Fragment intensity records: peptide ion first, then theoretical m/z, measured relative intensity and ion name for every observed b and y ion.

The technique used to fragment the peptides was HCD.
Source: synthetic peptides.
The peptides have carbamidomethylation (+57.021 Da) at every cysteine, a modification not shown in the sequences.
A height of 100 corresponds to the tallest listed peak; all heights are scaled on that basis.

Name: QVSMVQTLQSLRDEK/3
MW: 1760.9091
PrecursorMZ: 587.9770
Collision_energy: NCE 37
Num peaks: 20
147.11 26 y(1)
228.13 46 b(2)
276.16 37 y(2)
315.17 5 b(3)
391.18 6 y(3)
438.23 4 y(7)^2
446.21 6 b(4)
494.77 6 y(8)^2
545.30 25 y(9)^2
547.28 19 y(4)
609.33 18 y(10)^2
658.86 33 y(11)^2
660.37 19 y(5)
747.40 99 y(6)
767.90 16 y(13)^2
875.46 100 y(7)
988.54 65 y(8)
1089.59 84 y(9)
1217.65 36 y(10)
1316.72 6 y(11)

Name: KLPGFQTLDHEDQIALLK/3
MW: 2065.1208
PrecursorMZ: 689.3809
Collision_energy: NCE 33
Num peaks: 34
147.11 34 y(1)
187.14 1 y(3)^2
242.19 33 b(2)
260.20 40 y(2)
339.24 1 b(3)
373.28 20 y(3)
444.32 22 y(4)
533.80 12 y(9)^2
557.40 5 y(5)
569.31 1 b(10)^2
591.31 4 y(10)^2
633.83 1 b(11)^2
647.85 2 y(11)^2
685.46 10 y(6)
698.38 6 y(12)^2
755.37 11 b(13)^2
762.41 7 y(13)^2
772.44 1 b(7)
800.49 13 y(7)
811.91 5 b(14)^2
835.94 14 y(14)^2
847.43 9 b(15)^2
864.45 29 y(15)^2
903.97 10 b(16)^2
912.98 100 y(16)^2
929.53 14 y(8)
960.51 1 b(17)^2
969.52 7 y(17)^2
1000.55 3 b(9)
1066.59 17 y(9)
1181.62 13 y(10)
1294.70 8 y(11)
1395.75 8 y(12)
1523.81 1 y(13)

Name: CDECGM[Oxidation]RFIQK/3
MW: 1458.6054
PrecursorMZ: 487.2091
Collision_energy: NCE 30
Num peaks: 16
147.11 79 y(1)
275.17 23 y(2)
276.06 55 b(2)
346.22 4 y(5)^2
388.26 11 y(3)
405.11 27 b(3)
419.73 4 y(6)^2
448.24 69 y(7)^2
463.15 18 b(7)^2
528.26 70 y(8)^2
535.32 9 y(4)
536.69 19 b(8)^2
592.78 87 y(9)^2
650.29 100 y(10)^2
895.48 4 y(7)
1072.36 3 b(8)

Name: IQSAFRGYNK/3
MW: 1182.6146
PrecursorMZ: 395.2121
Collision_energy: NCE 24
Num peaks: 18
131.08 2 y(2)^2
147.11 6 y(1)
242.15 9 b(2)
261.16 3 y(2)
319.17 1 y(5)^2
329.18 1 b(3)
392.71 3 y(6)^2
424.22 1 y(3)
428.23 5 y(7)^2
462.24 1 b(8)^2
471.74 100 y(8)^2
481.24 2 y(4)
519.26 2 b(9)^2
535.77 50 y(9)^2
637.34 1 y(5)
784.41 4 y(6)
855.45 3 y(7)
942.48 2 y(8)

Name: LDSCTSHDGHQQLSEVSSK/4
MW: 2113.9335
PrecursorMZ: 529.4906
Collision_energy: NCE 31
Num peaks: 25
147.11 21 y(1)
229.12 25 b(2)
234.14 10 y(2)
316.15 2 b(3)
321.18 12 y(3)
420.25 9 y(4)
484.57 3 y(13)^3
503.26 4 y(9)^2
547.26 5 y(15)^3
549.29 4 y(5)
555.72 2 b(10)^2
600.30 7 y(11)^2
600.60 13 y(16)^3
629.61 65 y(17)^3
636.32 20 y(6)
657.82 8 y(12)^2
667.96 100 y(18)^3
683.78 5 b(12)^2
726.35 9 y(13)^2
749.40 11 y(7)
769.86 14 y(14)^2
820.39 18 y(15)^2
877.46 7 y(8)
900.40 5 y(16)^2
1005.52 2 y(9)

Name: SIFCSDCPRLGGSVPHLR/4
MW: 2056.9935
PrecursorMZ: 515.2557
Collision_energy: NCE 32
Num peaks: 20
175.12 8 y(1)
201.12 21 b(2)
213.13 1 y(3)^2
261.66 21 y(4)^2
288.20 3 y(2)
348.19 3 b(3)
425.26 5 y(3)
450.25 5 y(12)^3
517.60 6 y(14)^3
522.31 35 y(4)
570.94 13 y(15)^3
594.85 24 y(11)^2
619.97 2 y(16)^3
674.87 34 y(12)^2
708.42 1 y(6)
732.38 25 y(13)^2
775.90 100 y(14)^2
822.46 3 y(8)
855.91 32 y(15)^2
935.54 2 y(9)

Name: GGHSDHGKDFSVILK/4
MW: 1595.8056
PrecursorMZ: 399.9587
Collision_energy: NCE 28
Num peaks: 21
115.05 4 b(2)
147.11 95 y(1)
187.14 10 y(3)^2
236.68 5 y(4)^2
252.11 12 b(3)
260.20 97 y(2)
296.12 11 b(6)^2
336.20 6 y(9)^3
339.14 5 b(4)
373.28 100 y(3)
375.83 13 b(11)^3
388.68 7 b(8)^2
411.24 20 y(7)^2
446.19 19 b(9)^2
454.17 14 b(5)
472.35 37 y(4)
494.93 13 y(13)^3
519.72 15 b(10)^2
559.38 17 y(5)
563.24 72 b(11)^2
612.77 47 b(12)^2